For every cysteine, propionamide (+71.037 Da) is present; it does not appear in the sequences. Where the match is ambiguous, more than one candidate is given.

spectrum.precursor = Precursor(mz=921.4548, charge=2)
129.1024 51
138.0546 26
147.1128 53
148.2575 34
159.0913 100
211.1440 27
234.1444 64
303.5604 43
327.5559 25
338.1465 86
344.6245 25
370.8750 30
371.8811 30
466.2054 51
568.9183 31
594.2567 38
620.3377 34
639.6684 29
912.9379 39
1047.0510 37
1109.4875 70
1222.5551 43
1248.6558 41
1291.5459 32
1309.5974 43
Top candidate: (+42.01)-SAHQQGTELDLSWISK
Probability: 99%
Other candidates: nothing close
PTMs: acetylation on the N-terminus; Precursor mass error: -0.3 ppm; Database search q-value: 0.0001; Species: Bos taurus; Precursor neutral mass: 1840.895 Da
Identified fragments:
m/z 129.10: y_1-H2O
m/z 147.11: y_1
m/z 159.09: Imm-W
m/z 234.14: y_2
m/z 338.15: b_3
m/z 466.21: b_4
m/z 594.26: b_5
m/z 620.34: y_5
m/z 912.94: parent-NH3^2+
m/z 1109.49: b_10
m/z 1222.56: b_11
m/z 1248.66: y_11
m/z 1309.60: b_12

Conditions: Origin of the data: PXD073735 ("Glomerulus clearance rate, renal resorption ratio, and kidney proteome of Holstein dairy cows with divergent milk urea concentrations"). The biological source of the sample is Bos taurus. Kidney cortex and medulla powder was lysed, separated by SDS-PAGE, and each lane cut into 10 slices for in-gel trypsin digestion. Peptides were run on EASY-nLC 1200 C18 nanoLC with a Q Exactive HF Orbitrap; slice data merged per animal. Sample details: strain: German Holstein; material: kidney cortex and medulla; medium: total mixed ration, 15% crude protein. The proteins had been digested by trypsin. Recorded on Q Exactive HF.